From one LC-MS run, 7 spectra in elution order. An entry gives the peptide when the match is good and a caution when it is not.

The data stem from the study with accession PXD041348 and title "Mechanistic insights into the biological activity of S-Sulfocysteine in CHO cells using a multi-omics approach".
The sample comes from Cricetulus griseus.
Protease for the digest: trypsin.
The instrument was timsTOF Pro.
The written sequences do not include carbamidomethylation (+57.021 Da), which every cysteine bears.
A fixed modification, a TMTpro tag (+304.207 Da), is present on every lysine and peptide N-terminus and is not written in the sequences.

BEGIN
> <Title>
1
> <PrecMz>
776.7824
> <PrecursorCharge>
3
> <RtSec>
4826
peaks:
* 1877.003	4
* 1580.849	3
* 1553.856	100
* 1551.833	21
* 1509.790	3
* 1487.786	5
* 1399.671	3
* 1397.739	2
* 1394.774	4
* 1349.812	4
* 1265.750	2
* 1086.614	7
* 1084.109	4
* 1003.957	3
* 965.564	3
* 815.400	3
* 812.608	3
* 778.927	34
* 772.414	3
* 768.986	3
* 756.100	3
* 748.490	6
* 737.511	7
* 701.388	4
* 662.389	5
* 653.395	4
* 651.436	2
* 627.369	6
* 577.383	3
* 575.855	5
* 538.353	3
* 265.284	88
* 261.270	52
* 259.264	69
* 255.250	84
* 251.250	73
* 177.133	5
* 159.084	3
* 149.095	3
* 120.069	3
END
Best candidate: KPTSTEAPCPLSK
Certainty: fairly confident
Could also be: n/a
Order not shown by the fragments: P2-A7, P8-C9, S12-K13
Peak annotations:
- 538.353: y2 +SK
- 651.436: y3 +L
- 748.490: y4 +P
- 737.511: b1 +K
- 662.389: b7^2
- 1580.849: b9 +PC
- 653.395: b7-H2O^2

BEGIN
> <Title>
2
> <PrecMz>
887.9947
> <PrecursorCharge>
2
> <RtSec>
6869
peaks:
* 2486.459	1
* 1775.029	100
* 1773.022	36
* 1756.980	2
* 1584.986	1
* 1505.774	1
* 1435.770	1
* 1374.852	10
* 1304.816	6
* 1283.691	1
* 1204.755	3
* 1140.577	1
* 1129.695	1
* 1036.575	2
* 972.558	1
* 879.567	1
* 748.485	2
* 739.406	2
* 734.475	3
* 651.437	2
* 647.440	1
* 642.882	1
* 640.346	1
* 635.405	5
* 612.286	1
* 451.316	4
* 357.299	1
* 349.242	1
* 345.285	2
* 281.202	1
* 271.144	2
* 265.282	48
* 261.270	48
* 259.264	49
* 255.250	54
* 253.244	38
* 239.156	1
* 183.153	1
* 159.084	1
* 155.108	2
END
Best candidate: FMGVCQLPSK
Certainty: fairly confident
Could also be: n/a
Order not shown by the fragments: F1-G3, C5-Q6, P8-S9
Peak annotations:
- 451.316: y1 +K
- 635.405: y3 +PS
- 748.485: y4 +L
- 1036.575: y6 +CQ
- 640.346: b3 +FMG
- 739.406: b4 +V
- 1140.577: b7 +CQL

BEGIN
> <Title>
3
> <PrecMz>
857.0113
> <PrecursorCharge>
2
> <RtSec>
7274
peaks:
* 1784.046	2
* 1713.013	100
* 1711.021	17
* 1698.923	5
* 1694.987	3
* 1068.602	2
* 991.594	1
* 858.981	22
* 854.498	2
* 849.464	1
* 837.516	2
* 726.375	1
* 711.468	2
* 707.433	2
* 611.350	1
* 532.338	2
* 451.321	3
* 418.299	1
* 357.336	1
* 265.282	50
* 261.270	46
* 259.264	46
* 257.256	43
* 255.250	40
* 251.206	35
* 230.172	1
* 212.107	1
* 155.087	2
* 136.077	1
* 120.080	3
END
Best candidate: LNLGGGGEFIK
Certainty: fairly confident
Could also be: n/a
Order not shown by the fragments: G4-E8, F9-I10
Peak annotations:
- 451.321: y1 +K
- 711.468: y3 +FI
- 1068.602: y8
- 418.299: b1 +L
- 532.338: b2 +N
- 1713.013: p
- 120.080: imm(F)

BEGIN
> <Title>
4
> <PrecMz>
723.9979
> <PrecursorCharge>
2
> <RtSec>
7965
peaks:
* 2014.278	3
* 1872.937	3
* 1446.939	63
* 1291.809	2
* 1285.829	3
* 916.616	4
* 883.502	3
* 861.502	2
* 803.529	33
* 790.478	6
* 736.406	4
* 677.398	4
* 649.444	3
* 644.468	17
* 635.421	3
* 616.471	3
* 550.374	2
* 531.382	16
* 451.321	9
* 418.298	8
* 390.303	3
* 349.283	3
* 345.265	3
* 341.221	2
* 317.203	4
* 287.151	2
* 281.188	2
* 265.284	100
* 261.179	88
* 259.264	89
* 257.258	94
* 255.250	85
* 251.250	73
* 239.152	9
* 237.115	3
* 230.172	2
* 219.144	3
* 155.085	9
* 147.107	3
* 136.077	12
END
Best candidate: LLLPGVVK
Certainty: fairly confident
Could also be: n/a
Order not shown by the fragments: P4-V7
Peak annotations:
- 451.321: y1 +K
- 803.529: y5
- 916.616: y6 +L
- 418.298: b1 +L
- 531.382: b2 +L
- 644.468: b3 +L
- 390.303: a1
- 616.471: a3

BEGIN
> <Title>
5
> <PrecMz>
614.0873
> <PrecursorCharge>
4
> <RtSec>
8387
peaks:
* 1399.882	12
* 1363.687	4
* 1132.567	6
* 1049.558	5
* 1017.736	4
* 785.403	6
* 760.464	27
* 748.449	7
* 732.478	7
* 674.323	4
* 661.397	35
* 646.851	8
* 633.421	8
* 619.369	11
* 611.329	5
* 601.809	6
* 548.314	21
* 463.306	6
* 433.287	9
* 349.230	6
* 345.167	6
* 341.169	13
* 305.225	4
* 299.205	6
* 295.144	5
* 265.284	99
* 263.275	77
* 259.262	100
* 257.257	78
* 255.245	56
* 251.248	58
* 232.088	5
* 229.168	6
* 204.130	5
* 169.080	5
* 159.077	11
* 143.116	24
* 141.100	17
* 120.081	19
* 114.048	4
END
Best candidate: WGLVCAGLADMARPAEK
Certainty: fairly confident
Could also be: n/a
Order not shown by the fragments: W1-G2, C5-L8, D10-R13, P14-K17
Peak annotations:
- 748.449: y4
- 611.329: y8^2
- 646.851: y9^2 +A
- 548.314: b2 +WG
- 661.397: b3 +L
- 760.464: b4 +V

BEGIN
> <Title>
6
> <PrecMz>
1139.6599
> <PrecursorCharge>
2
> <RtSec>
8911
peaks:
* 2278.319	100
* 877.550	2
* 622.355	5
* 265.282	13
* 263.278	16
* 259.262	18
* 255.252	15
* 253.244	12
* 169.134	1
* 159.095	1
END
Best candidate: SMVPVQVQLDMPVVK
Certainty: tentative
Could also be: n/a
Peak annotations:
- 877.550: y5
- 622.355: b3 +SMV
- 2278.319: p

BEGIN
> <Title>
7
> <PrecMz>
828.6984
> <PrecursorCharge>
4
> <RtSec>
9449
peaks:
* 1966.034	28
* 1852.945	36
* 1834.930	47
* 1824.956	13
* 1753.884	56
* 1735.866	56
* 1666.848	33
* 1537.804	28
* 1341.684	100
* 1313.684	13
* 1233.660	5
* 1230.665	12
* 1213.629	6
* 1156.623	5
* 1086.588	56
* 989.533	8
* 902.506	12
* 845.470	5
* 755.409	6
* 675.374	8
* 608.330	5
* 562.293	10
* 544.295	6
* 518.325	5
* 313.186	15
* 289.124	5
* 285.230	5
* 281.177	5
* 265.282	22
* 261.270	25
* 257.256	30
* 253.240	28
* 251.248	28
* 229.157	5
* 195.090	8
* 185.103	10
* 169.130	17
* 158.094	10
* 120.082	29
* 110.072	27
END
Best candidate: NVLCVEHGQPVESVLLFPSGGLLVSSGGR
Certainty: confident
Could also be: n/a
Order not shown by the fragments: N1-V2, L3-H7, P10-V11, G21-L22, V24-R29
Peak annotations:
- 562.293: y6
- 675.374: y7 +L
- 845.470: y9 +GL
- 902.506: y10 +G
- 989.533: y11 +S
- 1086.588: y12 +P
- 1233.660: y13 +F
- 518.325: b2 +NV
- 1156.623: b7
- 1213.629: b8 +G
- 1341.684: b9 +Q
- 1537.804: b11 +PV
- 1666.848: b12 +E
- 1753.884: b13 +S
- 1852.945: b14 +V
- 1966.034: b15 +L
- 158.094: y1-NH3
- 608.330: y13-H2O^2
- 1735.866: b13-H2O
- 1834.930: b14-H2O
- 1313.684: a9
- 1824.956: a14
- 110.072: imm(H)
- 120.082: imm(F)